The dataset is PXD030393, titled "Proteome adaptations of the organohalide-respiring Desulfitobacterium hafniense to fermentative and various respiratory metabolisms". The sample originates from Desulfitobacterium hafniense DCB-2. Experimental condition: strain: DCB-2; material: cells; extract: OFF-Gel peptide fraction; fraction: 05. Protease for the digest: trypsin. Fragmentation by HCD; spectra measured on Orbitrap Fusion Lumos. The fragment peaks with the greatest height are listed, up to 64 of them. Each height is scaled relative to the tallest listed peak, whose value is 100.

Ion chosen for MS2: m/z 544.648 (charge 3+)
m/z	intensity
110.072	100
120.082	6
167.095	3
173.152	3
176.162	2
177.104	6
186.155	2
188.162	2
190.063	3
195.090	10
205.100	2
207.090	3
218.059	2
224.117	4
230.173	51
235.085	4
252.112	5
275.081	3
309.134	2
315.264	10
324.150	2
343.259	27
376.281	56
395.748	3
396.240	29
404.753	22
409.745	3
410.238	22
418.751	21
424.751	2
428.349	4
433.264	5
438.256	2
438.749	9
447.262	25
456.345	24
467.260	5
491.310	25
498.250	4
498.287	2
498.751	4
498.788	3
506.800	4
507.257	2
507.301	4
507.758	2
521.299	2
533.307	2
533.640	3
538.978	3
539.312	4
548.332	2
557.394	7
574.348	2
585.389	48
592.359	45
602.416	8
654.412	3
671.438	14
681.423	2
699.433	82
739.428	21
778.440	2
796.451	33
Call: (tmt)-LLENHGFTDK(tmt)
Certainty: 99%
Mods: a TMT 6/10/11-plex tag on the N-terminus and a TMT 6/10/11-plex tag on K10 | Molecular formula: C68[13C]8H120N16[15N]2O21 | Calculated monoisotopic mass: 1630.9085 Da | Bond coverage: 9 of 9 | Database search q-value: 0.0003 | Protein's organism: Desulfitobacterium hafniense | Stretches of unproven order: none
Ion assignments:
110.072	100	H immonium
120.082	6	F immonium
167.095	3	int HG-CO
173.152	3	?
176.162	2	?
177.104	6	int GF-CO
186.155	2	?
188.162	2	?
190.063	3	?
195.090	10	int HG
205.100	2	int GF
207.090	3	?
218.059	2	?
224.117	4	int NH-CO
230.173	51	intact tag
235.085	4	?
252.112	5	int NH
275.081	3	?
309.134	2	int NHG
315.264	10	a1+
324.150	2	?
343.259	27	b1+
376.281	56	y1+
395.748	3	?
396.240	29	?
404.753	22	?
409.745	3	b5-H2O++
410.238	22	b5-NH3++
418.751	21	b5++
424.751	2	?
428.349	4	a2+
433.264	5	?
438.256	2	b6-H2O++
438.749	9	b6-NH3++
447.262	25	b6++
456.345	24	b2+
467.260	5	y6++
491.310	25	y2+
498.250	4	?
498.287	2	?
498.751	4	?
498.788	3	?
506.800	4	?
507.257	2	?
507.301	4	?
507.758	2	?
521.299	2	?
533.307	2	?
533.640	3	?
538.978	3	precursor-NH3+++
539.312	4	precursor-NH3+++ M+1
548.332	2	?
557.394	7	a3+
574.348	2	y3-H2O+
585.389	48	b3+
592.359	45	y3+
602.416	8	?
654.412	3	?
671.438	14	a4+
681.423	2	b4-H2O+
699.433	82	b4+
739.428	21	y4+
778.440	2	y5-H2O+
796.451	33	y5+